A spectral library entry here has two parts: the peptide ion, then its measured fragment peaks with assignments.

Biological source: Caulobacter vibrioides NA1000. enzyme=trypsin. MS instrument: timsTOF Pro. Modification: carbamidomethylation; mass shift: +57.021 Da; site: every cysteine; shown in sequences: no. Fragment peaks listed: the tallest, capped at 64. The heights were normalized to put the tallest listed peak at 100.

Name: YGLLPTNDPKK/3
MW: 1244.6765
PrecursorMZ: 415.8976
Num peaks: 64
221.092 6 b2
226.155 6
246.171 6
251.148 9
270.075 12
277.156 7
282.161 6
284.125 7
298.139 5
306.183 6 a3
310.094 8
311.241 6
312.111 7
319.203 7
323.168 6
331.122 15
335.177 6
341.188 8
354.246 13
371.154 9
372.262 95 y3
390.251 6
404.242 7
428.177 73 PTND internal
429.058 5
434.184 11
434.257 7
436.282 6
443.262 6
456.221 12
465.219 6
468.250 7
473.225 6
473.239 7
473.318 6
488.291 11
506.222 7
510.270 6
523.252 14
535.208 7
541.248 5
542.261 6
544.132 5
551.244 5
559.102 8
601.333 7 y5
602.330 15
607.286 6
618.293 5
632.224 6
684.362 10 y6-H2O
695.356 5
700.258 8
702.374 44 y6
712.364 32
733.335 6
737.398 8
764.401 6
781.422 11 y7-H2O
799.437 100 y7
801.419 6
895.493 12 y8-NH3
913.499 8
960.545 5
Assignment confidence: confident, 99%

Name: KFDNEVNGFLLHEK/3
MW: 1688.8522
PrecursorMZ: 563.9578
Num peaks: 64
251.151 7 LH internal
258.145 9 y2-H2O
267.107 11 HE internal
274.115 5
276.154 13 y2
276.167 8 b2
319.138 5 NGF internal
320.197 4 y5^2
344.176 6
364.234 11 LLH internal
380.190 12 LHE internal
391.194 12 b3
393.728 6 y6^2
413.213 59 y3
415.213 6
425.166 5
460.215 10
470.751 8 y8-NH3^2
479.257 10 y8^2
487.212 18
505.237 17 b4
508.280 10 y4-H2O
526.298 60 y4
572.242 7
599.246 6
606.286 10 a5
616.255 52
634.281 100 b5
639.381 81 y5
640.373 5
670.314 7
682.364 6
687.341 7
697.362 9
705.358 7 a6
716.330 10 b6-NH3
732.367 6
733.349 31 b6
749.395 25
750.382 8
776.313 5
786.446 30 y6
830.371 7 b7-NH3
843.468 55 y7
847.400 7 b7
886.390 19 b8-H2O
904.408 8
904.418 23 b8
940.488 15 y8-NH3
957.510 9
957.516 19 y8
968.491 9
1034.461 9 b9-NH3
1036.460 6
1040.543 7
1051.479 10 b9
1056.575 7 y9
1164.570 6 b10
1268.687 15
1396.726 18
1544.718 10 y13-NH3
1560.775 16
1671.834 35
1689.864 29 precursor
Assignment confidence: confident, 99%

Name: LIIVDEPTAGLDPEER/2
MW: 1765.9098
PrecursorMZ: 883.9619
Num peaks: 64
227.175 13 b2
326.244 6 IIV internal
328.187 8 IVD internal
330.161 3
340.244 4
340.258 40 b3
344.148 3 VDE internal
358.163 4
411.331 4 a4
429.238 4
433.207 2 y3
439.329 15 b4
441.273 2 IIVD internal
448.233 2
457.230 15 IVDE internal
471.245 10
496.312 4
525.298 2
529.278 3
530.256 57 y4
536.341 3 b5-H2O
542.316 3
542.329 4
551.313 3
554.353 21 b5
555.274 8 PTAGLD internal
570.311 28
572.324 2
584.329 15
595.272 4
637.396 2
638.376 2
645.285 20 y5
655.403 6 a6
665.389 3 b6-H2O
683.396 31 b6
726.378 3
758.365 7 y6
768.411 2
815.387 27 y7
881.494 2 b8
886.426 10 y8
886.475 13
887.415 3
934.519 3 b9-H2O
952.519 2
952.540 5 b9
987.472 7 y9
1009.556 3 b10
1011.500 2
1067.506 2 y10-NH3
1084.526 100 y10
1213.565 15 y11
1310.580 3 y12-H2O
1324.735 2
1328.598 22 y12
1427.668 19 y13
1522.741 6 y14-H2O
1540.753 21 y14
1667.871 2
1748.911 7
1749.813 2
1765.823 6
1766.915 41 precursor
Assignment confidence: confident, 99%